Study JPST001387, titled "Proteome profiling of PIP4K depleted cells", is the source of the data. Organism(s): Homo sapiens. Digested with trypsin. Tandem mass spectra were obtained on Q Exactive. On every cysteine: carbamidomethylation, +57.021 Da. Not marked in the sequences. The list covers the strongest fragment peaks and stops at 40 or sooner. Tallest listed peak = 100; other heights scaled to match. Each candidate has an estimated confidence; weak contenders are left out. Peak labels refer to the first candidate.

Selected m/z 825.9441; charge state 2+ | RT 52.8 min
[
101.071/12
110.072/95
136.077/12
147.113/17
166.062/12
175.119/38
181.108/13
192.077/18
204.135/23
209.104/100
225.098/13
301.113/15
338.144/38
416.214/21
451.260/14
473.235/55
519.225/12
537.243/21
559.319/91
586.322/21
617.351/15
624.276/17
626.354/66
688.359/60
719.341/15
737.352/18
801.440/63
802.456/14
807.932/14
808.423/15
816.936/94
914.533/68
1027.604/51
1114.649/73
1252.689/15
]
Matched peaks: {"imm. H": 110.072, "y(1)": 175.119, "int(HS)": 225.098, "b(3)": 301.113, "b(5)-18": 519.225, "b(5)": 537.243, "y(5)": 559.319, "y(11)-18(2+)": 617.351, "b(6)": 624.276, "y(11)(2+)": 626.354, "y(6)": 688.359, "b(7)-18": 719.341, "b(7)": 737.352, "y(7)": 801.440, "parent-18(2+)": 816.936, "y(8)": 914.533, "y(9)": 1027.604, "y(10)": 1114.649}
Candidate: ENGVHSLIIEPVTSR
Assignment confidence: 0.99
PTMs: none
Chemical formula: C71H119N21O24
Calculated mass: 1649.8737 Da
Explained intensity: 67%
Protein match: Palladin (PALLD, Q8WX93)
Position in protein: 1187-1201
Organism: Homo sapiens
Precursor neutral mass: 1649.874 Da
Order taken from the database: E1-G3, P11-S14